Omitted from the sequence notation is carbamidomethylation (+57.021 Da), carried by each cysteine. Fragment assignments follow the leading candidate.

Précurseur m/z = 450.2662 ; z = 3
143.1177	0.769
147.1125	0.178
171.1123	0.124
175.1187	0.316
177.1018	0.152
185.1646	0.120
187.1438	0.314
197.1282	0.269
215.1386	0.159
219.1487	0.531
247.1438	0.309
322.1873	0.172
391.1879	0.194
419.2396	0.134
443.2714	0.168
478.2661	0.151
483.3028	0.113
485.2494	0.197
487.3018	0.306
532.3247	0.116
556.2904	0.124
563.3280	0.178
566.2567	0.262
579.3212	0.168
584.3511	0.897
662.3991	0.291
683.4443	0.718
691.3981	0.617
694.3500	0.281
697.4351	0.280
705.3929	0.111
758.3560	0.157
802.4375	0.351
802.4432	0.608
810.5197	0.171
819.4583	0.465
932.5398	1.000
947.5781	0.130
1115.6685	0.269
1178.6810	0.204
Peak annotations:
147.11  y1 +K
691.40  y6
819.46  y7 +Q
932.54  y8 +I
1178.68  y10 +FV
171.11  b2 +GI
802.44  y7-NH3
143.12  a2
Plausible peptides: {"GIFVIQSESLKK": "90%"}
Theoretical neutral mass: 1347.7762 Da | Explained intensity: 31% | Backbone bonds with an ion: 5 of 11 | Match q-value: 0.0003 | Taxon: Homo sapiens | Order not fixed by the main ion series: G1-I2, F3-V4, S7-K11

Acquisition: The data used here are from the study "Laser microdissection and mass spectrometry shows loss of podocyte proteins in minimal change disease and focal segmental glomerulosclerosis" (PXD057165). The sample was obtained from Homo sapiens. Recorded for this sample: material: kidney glomeruli (laser-microdissected, FFPE biopsy); clinical group: membranous nephropathy. Protein cleavage by trypsin. Source instrument: Q Exactive.